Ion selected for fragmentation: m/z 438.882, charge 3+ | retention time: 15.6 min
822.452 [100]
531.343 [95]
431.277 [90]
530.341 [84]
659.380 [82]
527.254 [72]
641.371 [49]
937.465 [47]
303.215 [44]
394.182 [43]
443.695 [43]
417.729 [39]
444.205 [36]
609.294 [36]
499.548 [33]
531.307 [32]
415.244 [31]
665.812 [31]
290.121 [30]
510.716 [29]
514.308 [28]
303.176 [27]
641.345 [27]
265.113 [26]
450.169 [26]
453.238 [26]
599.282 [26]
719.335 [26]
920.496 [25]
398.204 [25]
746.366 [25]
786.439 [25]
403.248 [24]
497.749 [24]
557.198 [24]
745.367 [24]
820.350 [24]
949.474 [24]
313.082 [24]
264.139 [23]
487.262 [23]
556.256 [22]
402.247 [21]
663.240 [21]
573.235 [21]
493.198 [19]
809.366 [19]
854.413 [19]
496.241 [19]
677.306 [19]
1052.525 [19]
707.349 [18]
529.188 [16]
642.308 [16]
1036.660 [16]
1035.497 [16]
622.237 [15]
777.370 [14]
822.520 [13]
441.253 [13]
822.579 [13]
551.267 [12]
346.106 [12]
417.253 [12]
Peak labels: y2 = 303.215, y3 = 431.277, y4 = 530.341, y5 = 659.380, y6 = 822.452, y7 = 937.465, b4 = 493.198, y5-H2O = 641.371, y9-H2O++ = 599.282
Candidate: VYDDYEVQRK
Certainty: very strong
Molecular formula: C58H87N15O20
Calculated monoisotopic mass: 1313.6252 Da
Explained intensity: 28%
Protein match: Uncharacterized protein (SAMN05444388_102314, A0A1M5J024)
Position in protein: 72-81
Organism: Flavobacterium johnsoniae

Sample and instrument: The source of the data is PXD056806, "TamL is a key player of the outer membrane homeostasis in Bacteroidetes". Sample from Flavobacterium johnsoniae. Sample conditions: medium: CYE medium. The protein sample was treated with trypsin for digestion. Tandem mass spectra were obtained on timsTOF Pro.